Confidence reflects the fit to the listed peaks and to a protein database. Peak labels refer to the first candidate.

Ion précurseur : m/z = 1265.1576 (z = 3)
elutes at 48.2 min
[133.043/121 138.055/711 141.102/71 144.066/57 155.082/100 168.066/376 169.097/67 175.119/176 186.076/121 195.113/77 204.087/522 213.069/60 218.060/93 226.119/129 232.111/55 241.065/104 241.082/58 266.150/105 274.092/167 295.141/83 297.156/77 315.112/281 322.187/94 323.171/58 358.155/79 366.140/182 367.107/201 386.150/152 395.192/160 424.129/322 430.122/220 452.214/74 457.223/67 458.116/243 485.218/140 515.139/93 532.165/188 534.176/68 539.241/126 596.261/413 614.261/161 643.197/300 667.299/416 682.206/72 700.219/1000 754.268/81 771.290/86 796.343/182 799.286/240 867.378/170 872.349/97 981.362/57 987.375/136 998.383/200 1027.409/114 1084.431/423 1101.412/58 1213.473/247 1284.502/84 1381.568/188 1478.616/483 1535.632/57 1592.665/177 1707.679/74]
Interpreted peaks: a1 (133.043); int. PA-CO (141.102); int. PG (155.082); int. PA (169.097); y1 (175.119); int. PP (195.113); int. GC(cam) (218.060); int. PGA (226.119); int. PPA (266.150); b3 (315.112); y2 (322.187); int. GPPA (323.171); int. AGC(cam)P (386.150); int. PPAE (395.192); int. PPAEG (452.214); int. PGAC(cam)V (485.218); b5 (532.165); y4 (539.241); y5 (596.261); int. PGAC(cam)VE (614.261); b6 (643.197); y6 (667.299); b7-H2O (682.206); b7 (700.219); a8 (771.290); y7 (796.343); b8 (799.286); y8 (867.378); b10-NH3 (981.362); b10 (998.383); y9 (1027.409); y10 (1084.431); y11 (1213.473); y12 (1284.502); y13 (1381.568); y14 (1478.616); y15 (1535.632); y16 (1592.665); y17 (1707.679)
Suggested sequence: C(cam)PGC(cam)GQ(-nh3)GVQAGC(cam)PGAC(cam)VEEEDGGPPAEGC(cam)AEAGGC(cam)FR, moderate
Measured neutral mass: 3792.451 Da

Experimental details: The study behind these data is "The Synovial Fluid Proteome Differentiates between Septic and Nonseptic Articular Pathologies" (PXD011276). The sample was sourced from Equus caballus. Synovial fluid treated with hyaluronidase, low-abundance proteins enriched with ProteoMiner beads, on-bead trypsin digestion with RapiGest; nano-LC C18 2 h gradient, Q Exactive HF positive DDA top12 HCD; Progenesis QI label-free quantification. Sample conditions: material: synovial fluid; health: healthy; collection: post mortem, abattoir; extract: ProteoMiner low-abundance protein enrichment, on-bead tryptic digest. Proteins were cut into peptides with trypsin.